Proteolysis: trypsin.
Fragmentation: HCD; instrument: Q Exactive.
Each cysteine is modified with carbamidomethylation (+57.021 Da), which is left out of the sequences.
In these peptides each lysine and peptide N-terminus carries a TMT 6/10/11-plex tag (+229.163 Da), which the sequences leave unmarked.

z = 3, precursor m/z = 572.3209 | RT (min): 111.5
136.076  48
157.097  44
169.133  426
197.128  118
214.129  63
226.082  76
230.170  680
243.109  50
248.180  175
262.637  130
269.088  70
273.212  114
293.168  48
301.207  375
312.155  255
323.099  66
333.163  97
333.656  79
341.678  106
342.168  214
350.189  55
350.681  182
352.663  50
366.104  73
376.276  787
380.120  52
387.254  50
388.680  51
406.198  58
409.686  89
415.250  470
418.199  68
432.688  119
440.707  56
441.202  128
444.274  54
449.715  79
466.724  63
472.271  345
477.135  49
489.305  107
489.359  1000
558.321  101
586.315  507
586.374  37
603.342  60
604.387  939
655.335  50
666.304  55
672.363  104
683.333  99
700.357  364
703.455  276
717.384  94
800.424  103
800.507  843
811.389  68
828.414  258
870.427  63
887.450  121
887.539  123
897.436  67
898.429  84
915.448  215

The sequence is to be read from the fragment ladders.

Precursor m/z 572.3209, charge 3+, neutral mass 1713.941 Da.

For the y series, read from the C-terminus and start from water plus a proton (19.018):
y1 376.276: +357.258 = K(+229.16)
y2 489.359: +113.083 = L/I
y3 604.387: +115.028 = D
y4 703.455: +99.068 = V
y5 800.507: +97.052 = P
y6 887.539: +87.032 = S
MH+ minus the last y ion: 827.41 = an unassigned stretch

The b series is read from the N-terminus and starts from a proton (1.007):
b1 301.207: +300.200 = A with the terminal +229.16
b2 415.250: +114.043 = N
b3 472.271: +57.021 = G
b4 586.315: +114.044 = N
b5 700.357: +114.042 = N
b6 828.414: +128.057 = Q
b7 915.448: +87.034 = S

The sequence assigned to this spectrum is ANGNNQSPVDIK, and its computed mass is 1713.942 Da. The steps do not tell L from I, so the letters chosen there are not shown by the ladders.

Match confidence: near certain, 99%
Assignments:
169.133 int(PV-CO)
197.128 int(PV)
230.170 whole tag
243.109 int(NQ)
273.212 a1
301.207 b1
312.155 int(PVD)
376.276 y1
387.254 a2
415.250 b2
444.274 y6++
472.271 b3
489.359 y2
558.321 a4
586.315 b4
586.374 y3-H2O
604.387 y3
672.363 a5
683.333 b5-NH3
700.357 b5
703.455 y4
800.424 a6
800.507 y5
811.389 b6-NH3
828.414 b6
887.450 a7
887.539 y6
897.436 b7-H2O
898.429 b7-NH3
915.448 b7